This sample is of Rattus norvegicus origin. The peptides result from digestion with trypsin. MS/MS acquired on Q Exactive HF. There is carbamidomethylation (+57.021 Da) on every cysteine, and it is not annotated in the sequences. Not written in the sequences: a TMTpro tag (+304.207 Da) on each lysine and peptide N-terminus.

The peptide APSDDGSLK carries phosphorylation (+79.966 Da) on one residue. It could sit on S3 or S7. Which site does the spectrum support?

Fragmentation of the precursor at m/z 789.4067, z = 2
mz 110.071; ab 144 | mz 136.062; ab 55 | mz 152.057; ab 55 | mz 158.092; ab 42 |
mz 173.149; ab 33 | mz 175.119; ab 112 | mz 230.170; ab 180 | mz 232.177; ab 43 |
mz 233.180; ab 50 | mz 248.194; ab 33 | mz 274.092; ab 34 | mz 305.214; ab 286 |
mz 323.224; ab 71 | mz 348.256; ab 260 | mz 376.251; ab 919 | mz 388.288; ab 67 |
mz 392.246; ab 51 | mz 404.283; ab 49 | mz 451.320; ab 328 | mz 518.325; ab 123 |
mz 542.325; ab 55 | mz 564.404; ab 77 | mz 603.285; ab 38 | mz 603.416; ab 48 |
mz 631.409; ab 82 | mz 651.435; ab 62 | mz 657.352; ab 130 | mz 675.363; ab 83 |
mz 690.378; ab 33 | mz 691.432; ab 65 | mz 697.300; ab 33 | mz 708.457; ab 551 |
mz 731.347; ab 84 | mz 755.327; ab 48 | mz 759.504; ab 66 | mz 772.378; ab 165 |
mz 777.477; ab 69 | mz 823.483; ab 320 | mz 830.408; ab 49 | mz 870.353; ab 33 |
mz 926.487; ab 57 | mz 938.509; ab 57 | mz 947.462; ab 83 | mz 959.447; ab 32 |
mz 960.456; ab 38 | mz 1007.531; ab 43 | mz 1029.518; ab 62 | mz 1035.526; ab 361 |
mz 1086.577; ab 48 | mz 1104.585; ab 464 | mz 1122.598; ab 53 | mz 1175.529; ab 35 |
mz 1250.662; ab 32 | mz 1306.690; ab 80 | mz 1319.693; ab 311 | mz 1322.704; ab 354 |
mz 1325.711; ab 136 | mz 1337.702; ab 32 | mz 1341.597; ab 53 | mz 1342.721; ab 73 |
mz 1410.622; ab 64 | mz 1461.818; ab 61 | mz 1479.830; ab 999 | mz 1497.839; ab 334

y3 at 651.435, y4 at 708.457 and y5 at 823.483: consistent with S3, not with S7. The modification is on S3: APS[Phospho]DDGSLK.

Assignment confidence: 99%
Interpreted peaks:
ion	m/z
whole tag	305.214
a1	348.256
b1	376.251
y1	451.320
b3-H3PO4	542.325
y2	564.404
y3	651.435
b4-H3PO4	657.352
y4-NH3	691.432
y4	708.457
b4	755.327
b5-H3PO4	772.378
y5	823.483
b5	870.353
y6	938.509
y7-H3PO4	1007.531
b8-H3PO4	1029.518
y8-H3PO4	1104.585